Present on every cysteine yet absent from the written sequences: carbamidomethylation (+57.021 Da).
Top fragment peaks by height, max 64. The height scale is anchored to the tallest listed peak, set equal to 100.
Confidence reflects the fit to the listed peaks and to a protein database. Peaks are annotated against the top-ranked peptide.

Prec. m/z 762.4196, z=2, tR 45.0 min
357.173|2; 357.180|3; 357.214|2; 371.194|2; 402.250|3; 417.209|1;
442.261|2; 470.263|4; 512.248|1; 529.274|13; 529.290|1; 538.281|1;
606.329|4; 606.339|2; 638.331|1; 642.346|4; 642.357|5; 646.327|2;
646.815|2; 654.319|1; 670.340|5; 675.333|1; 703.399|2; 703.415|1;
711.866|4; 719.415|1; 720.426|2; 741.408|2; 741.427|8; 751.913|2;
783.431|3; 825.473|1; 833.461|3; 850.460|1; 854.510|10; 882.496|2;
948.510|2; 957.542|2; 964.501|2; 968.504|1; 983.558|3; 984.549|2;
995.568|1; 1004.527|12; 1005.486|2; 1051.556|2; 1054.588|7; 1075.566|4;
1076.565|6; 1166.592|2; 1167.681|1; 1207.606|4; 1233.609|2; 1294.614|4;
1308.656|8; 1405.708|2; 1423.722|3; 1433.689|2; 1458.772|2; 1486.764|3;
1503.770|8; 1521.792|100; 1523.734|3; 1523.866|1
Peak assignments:
b4	357.180
int GEIA	371.194
b5	470.263
y5-NH3	512.248
y5	529.274
a7	642.346
y6	642.357
b7	670.340
y7	741.427
b8	783.431
y8	854.510
b9	882.496
y9	983.558
b10	995.568
y10	1054.588
y11	1167.681
Ranking:
1) AVGEIAEIVLPNGNK [firm, 99%]
PTMs: none; Chemical formula: C67H114N18O22; Theoretical neutral mass: 1522.8355 Da; Matched intensity: 24%; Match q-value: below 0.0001; From protein: Transcription elongation factor GreA (greA, A0A3M7LEQ0); Taxon: Chryseobacterium nematophagum; Measured neutral mass: 1522.825 Da; Stretches of unproven order: A1-E4, P11-K15

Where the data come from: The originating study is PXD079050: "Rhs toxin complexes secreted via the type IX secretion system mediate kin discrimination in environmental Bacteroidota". Species sampled: Chryseobacterium nematophagum. Experimental condition: material: culture supernatant (secreted proteins); genotype: wild type; time: overnight culture; extract: TCA precipitation. Proteins were cut into peptides with trypsin. Acquisition was done on timsTOF HT.